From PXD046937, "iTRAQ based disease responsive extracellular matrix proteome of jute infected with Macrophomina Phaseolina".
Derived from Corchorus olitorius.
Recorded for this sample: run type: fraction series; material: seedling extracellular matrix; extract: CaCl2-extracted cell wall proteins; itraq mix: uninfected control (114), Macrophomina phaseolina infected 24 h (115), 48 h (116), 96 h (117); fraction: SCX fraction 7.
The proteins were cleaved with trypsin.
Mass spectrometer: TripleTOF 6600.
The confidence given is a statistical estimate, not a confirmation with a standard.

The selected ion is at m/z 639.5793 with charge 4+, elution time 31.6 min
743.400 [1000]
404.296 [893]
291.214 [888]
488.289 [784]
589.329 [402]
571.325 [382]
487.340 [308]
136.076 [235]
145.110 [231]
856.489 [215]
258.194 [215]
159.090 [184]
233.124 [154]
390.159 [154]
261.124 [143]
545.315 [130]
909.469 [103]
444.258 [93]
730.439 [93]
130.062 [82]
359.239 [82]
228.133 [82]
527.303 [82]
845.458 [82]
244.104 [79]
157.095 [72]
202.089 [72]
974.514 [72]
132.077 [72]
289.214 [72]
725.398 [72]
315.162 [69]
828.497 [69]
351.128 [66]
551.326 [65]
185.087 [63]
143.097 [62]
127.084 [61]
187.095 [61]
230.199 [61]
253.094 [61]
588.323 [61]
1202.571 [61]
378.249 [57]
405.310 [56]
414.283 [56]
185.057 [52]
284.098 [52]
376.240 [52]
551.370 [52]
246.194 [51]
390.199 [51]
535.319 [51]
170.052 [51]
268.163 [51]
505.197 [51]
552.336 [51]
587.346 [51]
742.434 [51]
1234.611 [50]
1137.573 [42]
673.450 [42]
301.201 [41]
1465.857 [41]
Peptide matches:
- [iTRAQ4plex]-LTETPGLINSSPYEDGWM[Oxidation]IK[iTRAQ4plex]: 98%
Mods: an iTRAQ 4-plex tag on the N-terminus, oxidation on M18 and an iTRAQ 4-plex tag on K20 | Precursor mass error: +0.5 ppm | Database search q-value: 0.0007
Matched peaks: 136.076 is imm(Y), 145.110 is tag ion, 157.095 is internal SP-CO, 159.090 is imm(W), 185.087 is internal SP, 228.133 is internal IN, 230.199 is a1, 233.124 is internal PY-CO, 244.104 is internal GW, 258.194 is b1, 261.124 is internal PY, 268.163 is internal PGL, 291.214 is y1, 315.162 is internal INS, 359.239 is b2, 390.159 is internal PYE, 404.296 is y2, 487.340 is y3-CH4SO, 488.289 is b3, 505.197 is internal PYED, 551.326 is y3, 571.325 is b4-H2O, 589.329 is b4, 725.398 is b6-H2O, 730.439 is y5-CH4SO, 743.400 is b6, 828.497 is a7, 845.458 is y6-CH4SO, 856.489 is b7, 909.469 is y6, 974.514 is y7-CH4SO, 1137.573 is y8-CH4SO, 1234.611 is y9-CH4SO